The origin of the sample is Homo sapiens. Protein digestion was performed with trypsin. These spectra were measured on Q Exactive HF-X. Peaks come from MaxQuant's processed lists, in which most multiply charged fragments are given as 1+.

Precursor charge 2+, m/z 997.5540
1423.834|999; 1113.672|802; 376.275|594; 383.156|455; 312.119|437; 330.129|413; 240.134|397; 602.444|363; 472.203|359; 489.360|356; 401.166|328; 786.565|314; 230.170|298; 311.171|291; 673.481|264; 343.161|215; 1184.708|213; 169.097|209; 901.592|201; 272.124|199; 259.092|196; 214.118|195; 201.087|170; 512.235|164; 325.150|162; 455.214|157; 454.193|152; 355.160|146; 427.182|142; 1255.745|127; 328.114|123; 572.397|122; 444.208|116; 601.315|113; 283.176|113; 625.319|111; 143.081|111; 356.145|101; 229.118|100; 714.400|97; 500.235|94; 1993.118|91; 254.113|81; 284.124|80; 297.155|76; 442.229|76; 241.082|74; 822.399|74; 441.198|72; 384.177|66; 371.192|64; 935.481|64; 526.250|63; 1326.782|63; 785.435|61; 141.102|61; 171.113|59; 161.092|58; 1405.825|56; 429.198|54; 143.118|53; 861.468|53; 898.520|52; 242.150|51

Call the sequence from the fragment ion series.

The precursor at m/z 997.5540, charge 2+, has a neutral mass of 1993.093 Da.

y series | from C-terminus | start H2O + H+ (19.018):
y1 376.275: +357.257 = K(+229.16)
y2 489.360: +113.085 = L/I
y3 602.444: +113.084 = L/I
y4 673.481: +71.037 = A
y5 786.565: +113.084 = L/I
y6 901.592: +115.027 = D
y8 1113.672: +212.080 = tentatively D + P, order unknown
y9 1184.708: +71.036 = A
y10 1255.745: +71.037 = A
y11 1326.782: +71.037 = A
y12 1423.834: +97.052 = P
How far from the last y ion to MH+? 570.27 = a gap, left open

Take a proton (1.007) as the start and read the b series from the N-terminus:
b2 259.092: +258.085 = tentatively E + E
b3 330.129: +71.037 = A
b4 401.166: +71.037 = A
b5 472.203: +71.037 = A

b 472.203 plus y 1423.834 differs from the neutral mass plus two protons by 99.07 = V

Combined: (258.085 Da)AAAVPAAA(212.080 Da)DLALLK(+229.16). These steps give only the mass of each gap. Any L could be I.

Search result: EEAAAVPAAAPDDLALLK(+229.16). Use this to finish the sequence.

258.085 = EE (calculated 258.085)
212.080 = PD (calculated 212.080)
The whole peptide comes to 1993.093 Da, against 1993.093 measured.

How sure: near certain, 99%
Annotated peaks:
376.275,y1
489.360,y2
602.444,y3
673.481,y4
786.565,y5
901.592,y6
1113.672,y8
1184.708,y9
1255.745,y10
1326.782,y11
1423.834,y12
259.092,b2
330.129,b3
401.166,b4
472.203,b5
1405.825,y12-H2O
241.082,b2-H2O
312.119,b3-H2O
383.156,b4-H2O
454.193,b5-H2O
444.208,a5
141.102,int. PA-CO
143.081,int. AA
143.118,int. AV-CO
169.097,int. PA
171.113,int. AV
201.087,int. EA
214.118,int. AAA
229.118,int. DL
240.134,int. PAA
242.150,int. AAV
254.113,int. EAA-H2O
272.124,int. EAA
284.124,int. APD
311.171,int. PAAA
328.114,int. PDD
343.161,int. EAAA
355.160,int. AAPD
441.198,int. PDDL
512.235,int. PDDLA
625.319,int. PDDLAL
230.170,whole tag